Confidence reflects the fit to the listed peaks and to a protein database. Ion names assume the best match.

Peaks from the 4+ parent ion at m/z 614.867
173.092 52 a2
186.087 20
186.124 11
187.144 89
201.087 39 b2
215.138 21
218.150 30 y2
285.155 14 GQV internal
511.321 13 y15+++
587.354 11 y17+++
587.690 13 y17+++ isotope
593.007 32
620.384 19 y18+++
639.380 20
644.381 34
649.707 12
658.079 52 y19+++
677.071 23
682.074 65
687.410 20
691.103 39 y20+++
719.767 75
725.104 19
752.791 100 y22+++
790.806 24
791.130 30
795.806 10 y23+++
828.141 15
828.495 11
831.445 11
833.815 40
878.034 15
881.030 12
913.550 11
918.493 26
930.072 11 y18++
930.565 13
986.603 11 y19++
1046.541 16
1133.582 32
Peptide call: AEGQVLVLDGRGHLLGRLAAIVAK (90%)
Modifications: none
Theoretical neutral mass: 2455.4387 Da
Matched intensity: 37%
Bond coverage: 8 of 23
Source protein: Large ribosomal subunit protein uL13 (Rpl13a, P19253)
Location: 2-25
Species: Mus musculus
Measured neutral mass: 2455.439 Da
Residues the ladder does not order: G3-Q4, L8-D9, G10-V22, A23-K24

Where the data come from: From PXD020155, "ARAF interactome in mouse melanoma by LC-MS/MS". Sample source (organism): Mus musculus. Recorded for this sample: strain: NRAS-mutated mouse melanoma cells; material: cultured melanoma cells; medium: HAM F-12 with 10% fetal bovine serum; extract: anti-ARAF immunoprecipitation, on-bead tryptic digest. For digestion, trypsin was used. The spectra come from Q Exactive HF-X, and fragmentation was by HCD.